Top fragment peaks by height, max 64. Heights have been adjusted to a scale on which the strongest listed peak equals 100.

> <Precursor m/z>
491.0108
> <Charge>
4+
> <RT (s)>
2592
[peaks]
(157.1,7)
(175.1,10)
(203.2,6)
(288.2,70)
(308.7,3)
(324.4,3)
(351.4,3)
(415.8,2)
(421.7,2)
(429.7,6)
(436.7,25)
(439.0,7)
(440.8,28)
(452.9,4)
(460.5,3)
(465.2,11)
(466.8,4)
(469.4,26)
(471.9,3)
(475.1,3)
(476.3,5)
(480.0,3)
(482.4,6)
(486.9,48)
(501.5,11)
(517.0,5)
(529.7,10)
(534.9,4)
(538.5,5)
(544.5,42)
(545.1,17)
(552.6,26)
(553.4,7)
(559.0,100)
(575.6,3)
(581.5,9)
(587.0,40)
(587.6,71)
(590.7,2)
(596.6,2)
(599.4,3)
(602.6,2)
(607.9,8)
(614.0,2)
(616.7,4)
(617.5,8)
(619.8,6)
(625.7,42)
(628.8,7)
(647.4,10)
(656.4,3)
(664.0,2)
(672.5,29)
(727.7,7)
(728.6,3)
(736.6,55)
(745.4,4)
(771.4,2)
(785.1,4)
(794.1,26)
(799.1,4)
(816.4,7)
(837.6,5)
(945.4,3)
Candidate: SDKERLEAQTRPFDLR (firm)
Molecular formula: C83H137N27O28
Error: +0.7 ppm
Intensity explained: 49%
Source protein: Myosin-6 (LOC110087834, A0ABM5EJ37)
Location: 19-34
Taxon: Pogona vitticeps
Precursor neutral mass: 1960.014 Da
Fragment matches: 175.1 is y_1; 288.2 is y_2; 647.4 is y_5; 517.0 is y_8²⁺; 552.6 is y_9²⁺; 501.5 is y_12³⁺; 544.5 is y_13³⁺; 587.0 is y_14³⁺; 625.7 is y_15³⁺; 203.2 is b_2; 465.2 is b_8²⁺; 529.7 is b_9²⁺; 837.6 is b_14²⁺; 559.0 is b_14³⁺; 486.9 is p-H2O⁴⁺

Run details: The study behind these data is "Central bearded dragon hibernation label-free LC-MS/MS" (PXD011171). Taxonomy: Pogona vitticeps. The proteins were cleaved with trypsin. Measured on Orbitrap Fusion Lumos. Fragments were measured at unit resolution, so match them within 0.5 m/z.